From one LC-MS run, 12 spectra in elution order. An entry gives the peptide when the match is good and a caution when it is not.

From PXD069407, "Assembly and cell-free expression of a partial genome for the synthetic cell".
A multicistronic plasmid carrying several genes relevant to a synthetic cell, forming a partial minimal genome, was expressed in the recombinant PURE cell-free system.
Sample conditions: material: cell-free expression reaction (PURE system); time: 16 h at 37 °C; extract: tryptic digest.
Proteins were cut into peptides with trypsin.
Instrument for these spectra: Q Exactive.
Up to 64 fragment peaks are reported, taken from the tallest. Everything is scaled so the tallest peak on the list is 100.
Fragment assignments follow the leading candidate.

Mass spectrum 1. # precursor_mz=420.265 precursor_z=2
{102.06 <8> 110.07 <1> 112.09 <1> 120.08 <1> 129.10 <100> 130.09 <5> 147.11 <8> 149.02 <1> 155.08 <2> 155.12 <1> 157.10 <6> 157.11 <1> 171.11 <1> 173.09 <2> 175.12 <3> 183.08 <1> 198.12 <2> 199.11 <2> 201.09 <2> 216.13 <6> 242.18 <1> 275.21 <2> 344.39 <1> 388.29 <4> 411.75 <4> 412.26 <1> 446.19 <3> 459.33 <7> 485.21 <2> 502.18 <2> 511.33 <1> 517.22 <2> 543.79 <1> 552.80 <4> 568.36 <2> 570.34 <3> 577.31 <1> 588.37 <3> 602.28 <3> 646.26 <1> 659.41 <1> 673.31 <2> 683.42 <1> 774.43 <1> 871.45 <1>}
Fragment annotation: 411.75 -> parent-NH3++, 175.12 -> y1, 570.34 -> y6, 568.36 -> b6, 198.12 -> b4-NH3++, 683.42 -> y7, 511.33 -> b5, 157.11 -> y1-H2O, 112.09 -> Imm-R-NH3
Proposed sequence: RLAAVGPR (0.85)
Mods: none; Calculated mass: 838.5137 Da; Explained intensity: 8%; Cleavages seen: 5 of 7; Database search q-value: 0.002; Neutral mass: 838.515 Da; Peptide ends: one end was not made by the enzyme; Residues whose order the peaks leave open: A3-V5

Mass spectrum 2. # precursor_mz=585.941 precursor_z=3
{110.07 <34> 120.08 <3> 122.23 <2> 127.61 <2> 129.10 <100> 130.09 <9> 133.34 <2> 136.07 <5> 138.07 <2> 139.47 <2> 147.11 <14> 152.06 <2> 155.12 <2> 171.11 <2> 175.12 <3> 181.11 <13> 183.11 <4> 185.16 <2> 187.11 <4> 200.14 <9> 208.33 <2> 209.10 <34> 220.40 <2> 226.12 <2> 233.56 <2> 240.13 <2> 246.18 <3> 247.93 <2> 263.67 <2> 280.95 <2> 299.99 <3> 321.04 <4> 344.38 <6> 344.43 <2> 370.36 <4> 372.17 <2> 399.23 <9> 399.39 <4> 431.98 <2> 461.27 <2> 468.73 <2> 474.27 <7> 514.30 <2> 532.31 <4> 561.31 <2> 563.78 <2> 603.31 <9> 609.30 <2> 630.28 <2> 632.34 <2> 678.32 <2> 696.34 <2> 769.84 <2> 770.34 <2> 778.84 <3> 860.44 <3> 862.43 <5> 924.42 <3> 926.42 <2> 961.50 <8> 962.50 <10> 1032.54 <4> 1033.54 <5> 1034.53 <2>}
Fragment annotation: 129.10 -> y1-H2O, 147.11 -> y1, 130.09 -> y1-NH3, 200.14 -> b2, 532.31 -> y5, 183.11 -> b2-NH3, 778.84 -> y14++, 770.34 -> y14-NH3++, 461.27 -> y4, 514.30 -> y5-H2O, 630.28 -> b6, 769.84 -> y14-H2O++, 563.78 -> y10++
Proposed sequence: AKDEADEKDAIATVNK with a calcium ion in place of two protons (+37.947 Da); the site is not settled (0.40)
Neutral mass: 1754.801 Da

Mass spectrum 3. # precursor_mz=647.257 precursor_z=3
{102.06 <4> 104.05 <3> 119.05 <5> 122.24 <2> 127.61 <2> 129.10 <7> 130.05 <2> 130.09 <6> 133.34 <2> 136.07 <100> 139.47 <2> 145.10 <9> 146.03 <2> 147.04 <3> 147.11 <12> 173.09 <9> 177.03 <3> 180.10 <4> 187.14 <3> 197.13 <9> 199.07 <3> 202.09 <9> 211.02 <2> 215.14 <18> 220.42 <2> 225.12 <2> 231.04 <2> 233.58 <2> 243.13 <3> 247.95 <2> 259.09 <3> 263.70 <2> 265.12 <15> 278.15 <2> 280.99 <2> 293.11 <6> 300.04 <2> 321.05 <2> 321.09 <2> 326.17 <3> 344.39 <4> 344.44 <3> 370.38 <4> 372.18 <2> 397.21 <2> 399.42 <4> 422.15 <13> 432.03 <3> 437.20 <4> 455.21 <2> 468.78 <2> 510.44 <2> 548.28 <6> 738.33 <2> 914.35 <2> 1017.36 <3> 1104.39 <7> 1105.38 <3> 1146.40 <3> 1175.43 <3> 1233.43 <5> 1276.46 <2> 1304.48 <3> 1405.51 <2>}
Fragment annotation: 136.07 -> Imm-Y, 215.14 -> IT internal, 265.12 -> a2, 422.15 -> b3, 147.11 -> y1, 197.13 -> IT-H2O internal, 145.10 -> TA-CO internal, 173.09 -> TA internal, 129.10 -> y1-H2O, 293.11 -> b2, 130.09 -> y1-NH3, 548.28 -> y5, 1233.43 -> y9, 102.06 -> Imm-E, 243.13 -> EI internal, 187.14 -> IT-CO internal, 1146.40 -> y8, 104.05 -> Imm-M, 259.09 -> EE internal, 1304.48 -> y10, 225.12 -> EI-H2O internal, 278.15 -> y2, 1405.51 -> y11, 738.33 -> y7, 372.18 -> EEI internal
Proposed sequence: YEEITASC[+305.0682]SCGNVMK (0.90)
Mods: glutathionylation on C8; Calculated mass: 1938.7468 Da; Explained intensity: 69%; Cleavages seen: 10 of 14; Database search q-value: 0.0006; Neutral mass: 1938.749 Da; Residues whose order the peaks leave open: Y1-E2, S9-C10, G11-V13

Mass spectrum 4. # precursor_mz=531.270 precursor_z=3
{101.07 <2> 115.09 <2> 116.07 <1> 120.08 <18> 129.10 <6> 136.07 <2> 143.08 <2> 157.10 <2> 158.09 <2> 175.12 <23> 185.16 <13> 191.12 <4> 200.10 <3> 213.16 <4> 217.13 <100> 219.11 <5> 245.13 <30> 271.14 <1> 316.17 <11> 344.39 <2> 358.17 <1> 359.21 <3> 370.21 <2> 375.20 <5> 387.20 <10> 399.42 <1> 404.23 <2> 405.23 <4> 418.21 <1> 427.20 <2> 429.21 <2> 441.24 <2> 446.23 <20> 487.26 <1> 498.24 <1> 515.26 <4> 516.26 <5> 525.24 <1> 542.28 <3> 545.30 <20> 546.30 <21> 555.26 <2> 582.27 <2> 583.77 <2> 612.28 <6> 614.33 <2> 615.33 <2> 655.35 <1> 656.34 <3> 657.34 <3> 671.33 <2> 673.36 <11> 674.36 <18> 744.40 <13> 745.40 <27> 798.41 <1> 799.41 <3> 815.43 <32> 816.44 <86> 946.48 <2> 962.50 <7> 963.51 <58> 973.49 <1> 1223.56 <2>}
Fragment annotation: 175.12 -> y1, 185.16 -> a2, 612.28 -> y13++, 405.23 -> y3, 213.16 -> b2, 542.28 -> y4, 671.33 -> y5, 158.09 -> y1-NH3, 583.77 -> y12++, 555.26 -> y11++, 1223.56 -> y13, 498.24 -> y9++
Proposed sequence: VIGVGGGGGN[-17.0265]AVEHMVR (0.35)
Neutral mass: 1590.788 Da

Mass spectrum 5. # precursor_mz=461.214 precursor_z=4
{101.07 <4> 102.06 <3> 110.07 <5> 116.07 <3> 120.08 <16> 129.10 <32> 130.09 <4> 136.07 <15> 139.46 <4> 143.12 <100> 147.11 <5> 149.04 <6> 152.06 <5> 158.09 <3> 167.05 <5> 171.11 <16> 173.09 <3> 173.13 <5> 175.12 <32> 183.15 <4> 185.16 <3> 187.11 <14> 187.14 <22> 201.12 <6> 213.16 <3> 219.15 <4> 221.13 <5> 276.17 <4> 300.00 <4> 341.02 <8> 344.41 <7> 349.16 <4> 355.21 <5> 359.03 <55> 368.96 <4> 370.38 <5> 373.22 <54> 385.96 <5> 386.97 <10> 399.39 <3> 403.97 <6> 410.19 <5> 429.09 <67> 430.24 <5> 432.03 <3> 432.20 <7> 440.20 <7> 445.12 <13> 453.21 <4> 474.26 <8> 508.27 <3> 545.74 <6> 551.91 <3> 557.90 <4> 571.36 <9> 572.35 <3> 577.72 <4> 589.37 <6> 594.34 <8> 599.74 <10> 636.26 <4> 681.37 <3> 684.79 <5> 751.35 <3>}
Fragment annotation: 143.12 -> a2, 373.22 -> y3, 175.12 -> y1, 171.11 -> b2, 136.07 -> Imm-Y, 187.11 -> y3++, 474.26 -> y4, 545.74 -> b10++, 110.07 -> Imm-H, 684.79 -> b12++, 355.21 -> y3-H2O, 276.17 -> y2, 158.09 -> y1-NH3
Proposed sequence: GITINTSHVEYDTPTR + a calcium ion in place of two protons (+37.947 Da) (site open) (0.40)
Neutral mass: 1840.827 Da

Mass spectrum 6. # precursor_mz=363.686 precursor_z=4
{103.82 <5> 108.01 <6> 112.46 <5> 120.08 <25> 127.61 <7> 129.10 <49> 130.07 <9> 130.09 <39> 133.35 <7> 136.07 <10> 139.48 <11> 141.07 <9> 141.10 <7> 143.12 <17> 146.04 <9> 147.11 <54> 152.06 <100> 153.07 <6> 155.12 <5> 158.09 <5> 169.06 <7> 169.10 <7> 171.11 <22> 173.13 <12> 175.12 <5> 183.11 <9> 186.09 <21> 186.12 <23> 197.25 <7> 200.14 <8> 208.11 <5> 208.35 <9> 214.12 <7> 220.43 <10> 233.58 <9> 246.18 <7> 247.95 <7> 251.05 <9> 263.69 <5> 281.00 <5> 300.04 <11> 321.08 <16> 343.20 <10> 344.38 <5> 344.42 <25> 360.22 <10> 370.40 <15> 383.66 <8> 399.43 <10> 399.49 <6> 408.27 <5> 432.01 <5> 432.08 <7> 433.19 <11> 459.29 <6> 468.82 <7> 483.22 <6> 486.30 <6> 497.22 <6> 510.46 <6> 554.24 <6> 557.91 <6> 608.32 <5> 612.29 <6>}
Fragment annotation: 147.11 -> y1, 129.10 -> y1-H2O, 130.09 -> y1-NH3, 171.11 -> b2, 143.12 -> a2, 360.22 -> y3, 343.20 -> y3-NH3, 246.18 -> y2, 459.29 -> y4
Proposed sequence: VANLGSLGDQVNVK + a potassium ion in place of a proton (+37.956 Da) (site open) (0.40)
Neutral mass: 1450.715 Da

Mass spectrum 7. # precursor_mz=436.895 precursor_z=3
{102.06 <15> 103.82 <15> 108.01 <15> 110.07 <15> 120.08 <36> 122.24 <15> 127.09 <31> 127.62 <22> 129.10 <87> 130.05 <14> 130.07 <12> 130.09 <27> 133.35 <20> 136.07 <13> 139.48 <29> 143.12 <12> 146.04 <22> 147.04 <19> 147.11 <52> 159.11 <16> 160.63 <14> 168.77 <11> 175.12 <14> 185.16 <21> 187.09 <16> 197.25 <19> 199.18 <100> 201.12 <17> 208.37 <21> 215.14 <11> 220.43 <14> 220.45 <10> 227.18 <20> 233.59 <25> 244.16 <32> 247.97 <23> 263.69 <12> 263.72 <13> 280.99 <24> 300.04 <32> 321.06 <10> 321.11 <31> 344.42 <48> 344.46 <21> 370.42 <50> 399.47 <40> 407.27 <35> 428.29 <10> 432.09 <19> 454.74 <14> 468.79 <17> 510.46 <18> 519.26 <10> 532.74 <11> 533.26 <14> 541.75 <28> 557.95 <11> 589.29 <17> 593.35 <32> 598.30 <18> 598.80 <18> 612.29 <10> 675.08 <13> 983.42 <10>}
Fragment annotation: 199.18 -> a2, 129.10 -> y1-H2O, 147.11 -> y1, 244.16 -> y2, 541.75 -> y10++, 130.09 -> y1-NH3, 227.18 -> b2, 598.80 -> y11++ M+1, 598.30 -> y11++, 589.29 -> y11-H2O++, 102.06 -> Imm-E, 532.74 -> y10-H2O++, 983.42 -> y9
Proposed sequence: LLVSELSGVEPK with a calcium ion in place of two protons (+37.947 Da) (unlocalised) (0.40)
Neutral mass: 1307.663 Da

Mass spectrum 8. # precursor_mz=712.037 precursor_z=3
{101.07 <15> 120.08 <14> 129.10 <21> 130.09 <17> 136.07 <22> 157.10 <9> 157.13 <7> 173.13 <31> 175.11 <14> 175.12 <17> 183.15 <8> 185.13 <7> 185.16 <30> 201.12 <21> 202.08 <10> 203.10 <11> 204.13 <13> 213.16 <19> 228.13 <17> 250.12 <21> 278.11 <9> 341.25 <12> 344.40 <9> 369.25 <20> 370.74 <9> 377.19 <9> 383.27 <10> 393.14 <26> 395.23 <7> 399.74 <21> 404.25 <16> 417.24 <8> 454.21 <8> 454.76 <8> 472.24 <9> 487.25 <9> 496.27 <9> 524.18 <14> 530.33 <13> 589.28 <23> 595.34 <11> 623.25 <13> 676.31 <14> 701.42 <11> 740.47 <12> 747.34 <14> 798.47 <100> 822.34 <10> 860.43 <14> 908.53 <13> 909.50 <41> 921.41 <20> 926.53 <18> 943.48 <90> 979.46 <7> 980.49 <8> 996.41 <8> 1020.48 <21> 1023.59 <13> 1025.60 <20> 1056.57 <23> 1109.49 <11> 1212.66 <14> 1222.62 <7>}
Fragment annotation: 798.47 -> y8, 909.50 -> y9-NH3, 393.14 -> b3, 136.07 -> Imm-Y, 399.74 -> y8++, 129.10 -> y1-H2O, 250.12 -> a2, 1025.60 -> y10, 926.53 -> y9, 130.09 -> y1-NH3, 404.25 -> y4, 101.07 -> Imm-Q, 524.18 -> b4, 908.53 -> y9-H2O, 623.25 -> b5, 204.13 -> y2, 701.42 -> y7, 1109.49 -> b10, 595.34 -> PPTVTV internal, 278.11 -> b2, 496.27 -> PPTVT internal, 454.76 -> y9-H2O++, 996.41 -> b9, 395.23 -> PPTV internal
Proposed sequence: NYDMVTASNIVQPPTVTVGK (0.99)
Mods: none; Calculated mass: 2133.0776 Da; Explained intensity: 43%; Cleavages seen: 11 of 19; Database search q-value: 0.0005; Neutral mass: 2133.089 Da; Peptide ends: one end was not made by the enzyme; Residues whose order the peaks leave open: N1-Y2, T6-N9, P14-V16, T17-V18, G19-K20

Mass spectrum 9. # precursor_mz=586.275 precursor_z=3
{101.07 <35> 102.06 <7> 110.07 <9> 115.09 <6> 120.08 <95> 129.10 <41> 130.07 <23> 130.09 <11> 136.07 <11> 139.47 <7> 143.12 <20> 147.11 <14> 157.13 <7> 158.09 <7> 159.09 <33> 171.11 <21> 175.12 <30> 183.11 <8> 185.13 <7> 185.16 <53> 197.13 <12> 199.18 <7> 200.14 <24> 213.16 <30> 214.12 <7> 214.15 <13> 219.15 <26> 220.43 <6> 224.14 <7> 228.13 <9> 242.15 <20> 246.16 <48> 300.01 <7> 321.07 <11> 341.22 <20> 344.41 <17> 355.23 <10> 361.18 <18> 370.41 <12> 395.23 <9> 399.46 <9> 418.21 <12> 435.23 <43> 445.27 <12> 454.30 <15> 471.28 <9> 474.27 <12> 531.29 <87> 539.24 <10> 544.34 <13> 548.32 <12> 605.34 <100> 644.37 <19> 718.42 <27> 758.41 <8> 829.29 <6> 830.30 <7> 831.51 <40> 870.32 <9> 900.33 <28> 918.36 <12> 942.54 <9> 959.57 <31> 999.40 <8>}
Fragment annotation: 120.08 -> Imm-F, 531.29 -> y5, 246.16 -> y2, 175.12 -> y1, 900.33 -> b8, 219.15 -> a2, 644.37 -> y6, 361.18 -> y3, 474.27 -> y4, 999.40 -> b9, 758.41 -> y7, 158.09 -> y1-NH3, 829.29 -> b7
Proposed sequence: FVESVDVAVNLGIDAR, carrying an iron(III) ion in place of three protons (+52.911 Da) at an undetermined site (0.90)
Neutral mass: 1755.803 Da

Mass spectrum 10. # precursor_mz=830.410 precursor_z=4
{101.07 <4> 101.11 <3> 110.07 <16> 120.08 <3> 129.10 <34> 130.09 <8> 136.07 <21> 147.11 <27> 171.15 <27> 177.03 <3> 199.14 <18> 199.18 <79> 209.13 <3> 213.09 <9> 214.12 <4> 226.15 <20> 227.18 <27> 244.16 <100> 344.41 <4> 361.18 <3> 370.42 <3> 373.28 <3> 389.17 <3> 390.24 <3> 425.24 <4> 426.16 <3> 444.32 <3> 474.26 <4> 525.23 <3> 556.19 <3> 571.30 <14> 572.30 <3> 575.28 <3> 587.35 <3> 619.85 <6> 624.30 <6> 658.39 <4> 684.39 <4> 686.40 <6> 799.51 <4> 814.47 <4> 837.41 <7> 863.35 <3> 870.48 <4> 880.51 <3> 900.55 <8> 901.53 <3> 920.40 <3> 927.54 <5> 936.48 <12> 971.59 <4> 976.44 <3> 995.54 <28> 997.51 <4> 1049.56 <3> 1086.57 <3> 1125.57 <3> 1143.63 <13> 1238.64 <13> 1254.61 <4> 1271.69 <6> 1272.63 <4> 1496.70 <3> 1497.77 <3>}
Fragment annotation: 244.16 -> y2, 199.18 -> a2, 129.10 -> y1-H2O, 995.54 -> y18++, 147.11 -> y1, 227.18 -> b2, 136.07 -> Imm-Y, 226.15 -> y2-H2O, 110.07 -> Imm-H, 213.09 -> PD internal, 130.09 -> y1-NH3, 619.85 -> y11++, 927.54 -> y8, 870.48 -> y16++, 425.24 -> IPDV internal, 814.47 -> y7, 101.11 -> Imm-K, 390.24 -> b3, 389.17 -> TGTE internal
Proposed sequence: IIYC[+305.0682]DTDSIHLTGTEIPDVIKDIVDPK (0.35)
Neutral mass: 3317.611 Da

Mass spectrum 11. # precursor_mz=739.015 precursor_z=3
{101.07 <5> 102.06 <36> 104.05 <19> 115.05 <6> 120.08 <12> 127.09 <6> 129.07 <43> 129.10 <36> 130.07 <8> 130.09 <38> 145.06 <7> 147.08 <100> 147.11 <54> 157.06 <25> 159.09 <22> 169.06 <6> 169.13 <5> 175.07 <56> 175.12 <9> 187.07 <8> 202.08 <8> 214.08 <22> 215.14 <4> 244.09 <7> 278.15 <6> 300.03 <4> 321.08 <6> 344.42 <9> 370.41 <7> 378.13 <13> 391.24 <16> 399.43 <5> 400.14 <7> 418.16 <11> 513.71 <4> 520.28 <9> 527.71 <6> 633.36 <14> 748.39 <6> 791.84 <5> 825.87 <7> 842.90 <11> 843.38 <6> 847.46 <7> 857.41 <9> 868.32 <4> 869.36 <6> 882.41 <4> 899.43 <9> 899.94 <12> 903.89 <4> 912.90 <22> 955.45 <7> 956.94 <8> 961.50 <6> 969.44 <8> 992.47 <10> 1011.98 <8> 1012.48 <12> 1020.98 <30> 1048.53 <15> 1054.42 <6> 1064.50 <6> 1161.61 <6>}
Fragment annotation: 147.08 -> a2, 175.07 -> b2, 147.11 -> y1, 130.09 -> y1-NH3, 129.10 -> y1-H2O, 102.06 -> Imm-E, 1020.98 -> y18++, 157.06 -> b2-H2O, 214.08 -> b3-H2O, 159.09 -> Imm-W, 104.05 -> Imm-M, 391.24 -> y3, 1048.53 -> y9, 633.36 -> y5, 899.94 -> y15++ M+1, 1012.48 -> y18-NH3++, 842.90 -> y14++, 418.16 -> b5, 992.47 -> y17++, 520.28 -> y4, 899.43 -> y15++, 1011.98 -> y18-H2O++, 202.08 -> SN internal, 187.07 -> GE internal, 400.14 -> b5-H2O, 145.06 -> SG internal, 847.46 -> y7, 955.45 -> y16-NH3++, 244.09 -> GGE internal, 961.50 -> y8, 748.39 -> y6, 1161.61 -> y10, 1064.50 -> y19++, 169.06 -> GE-H2O internal, 278.15 -> y2, 1054.42 -> b10, 115.05 -> GG internal
Proposed sequence: SSGGEIADLWLSNVDLELMK with a calcium ion in place of two protons (+37.947 Da) (unlocalised) (0.90)
Neutral mass: 2214.023 Da

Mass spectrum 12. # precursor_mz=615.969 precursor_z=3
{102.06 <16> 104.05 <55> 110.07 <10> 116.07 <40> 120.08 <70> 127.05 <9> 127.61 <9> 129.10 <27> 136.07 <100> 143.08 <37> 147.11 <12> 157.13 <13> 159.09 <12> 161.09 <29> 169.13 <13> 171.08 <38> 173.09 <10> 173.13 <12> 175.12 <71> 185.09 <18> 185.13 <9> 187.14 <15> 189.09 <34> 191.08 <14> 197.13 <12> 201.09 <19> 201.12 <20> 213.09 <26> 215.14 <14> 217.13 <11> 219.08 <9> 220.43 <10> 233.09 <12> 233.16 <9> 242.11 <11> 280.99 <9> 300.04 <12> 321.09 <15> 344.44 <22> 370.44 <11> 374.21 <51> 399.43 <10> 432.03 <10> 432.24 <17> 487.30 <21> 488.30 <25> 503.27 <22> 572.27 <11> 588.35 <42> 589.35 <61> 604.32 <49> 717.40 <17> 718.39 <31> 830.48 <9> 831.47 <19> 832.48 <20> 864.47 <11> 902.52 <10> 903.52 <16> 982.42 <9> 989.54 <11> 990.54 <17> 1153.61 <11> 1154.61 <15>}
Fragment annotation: 136.07 -> Imm-Y, 175.12 -> y1, 120.08 -> Imm-F, 104.05 -> Imm-M, 604.32 -> y5, 503.27 -> y4, 717.40 -> y6, 432.24 -> y3, 159.09 -> Imm-W, 864.47 -> y7, 982.42 -> b9
Proposed sequence: DPVYTPMGVFITAWAR + a sodium ion in place of a proton (+21.982 Da) (site open) (0.40)
Neutral mass: 1844.885 Da